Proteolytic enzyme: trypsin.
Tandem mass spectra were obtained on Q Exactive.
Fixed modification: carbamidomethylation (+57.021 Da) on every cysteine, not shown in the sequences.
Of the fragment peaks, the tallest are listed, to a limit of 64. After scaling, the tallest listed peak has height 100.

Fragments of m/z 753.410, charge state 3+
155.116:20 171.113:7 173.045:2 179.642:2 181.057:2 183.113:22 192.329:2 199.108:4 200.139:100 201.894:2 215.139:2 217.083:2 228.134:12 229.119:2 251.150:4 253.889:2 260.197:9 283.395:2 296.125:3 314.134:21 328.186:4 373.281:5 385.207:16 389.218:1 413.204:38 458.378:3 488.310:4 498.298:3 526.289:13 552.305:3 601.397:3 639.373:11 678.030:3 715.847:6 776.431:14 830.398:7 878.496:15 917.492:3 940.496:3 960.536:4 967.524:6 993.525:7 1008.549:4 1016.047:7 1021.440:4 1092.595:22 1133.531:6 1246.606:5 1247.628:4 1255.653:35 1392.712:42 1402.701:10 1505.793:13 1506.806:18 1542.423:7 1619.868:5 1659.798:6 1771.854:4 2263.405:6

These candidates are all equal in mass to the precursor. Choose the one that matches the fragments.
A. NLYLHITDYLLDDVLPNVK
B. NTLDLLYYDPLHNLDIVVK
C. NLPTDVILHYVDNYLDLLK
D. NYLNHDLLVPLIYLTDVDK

Option C.

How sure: secure, 99%
Annotation:
ion	m/z
y2+	260.197
y3+	373.281
y4+	488.310
y5+	601.397
y7+	878.496
y8+	993.525
y9+	1092.595
y10+	1255.653
y11+	1392.712
y12+	1505.793
y16++	967.524
y17++	1016.047
b2+	228.134
a2+	200.139
internal PT-CO	171.113
internal PT	199.108
internal TD	217.083
internal LD	229.119
internal LH	251.150
internal PTD-H2O	296.125
internal PTD	314.134
internal DVI	328.186
internal PTDV	413.204
internal PTDVI	526.289
internal PTDVIL	639.373
y12+ M+1	1506.806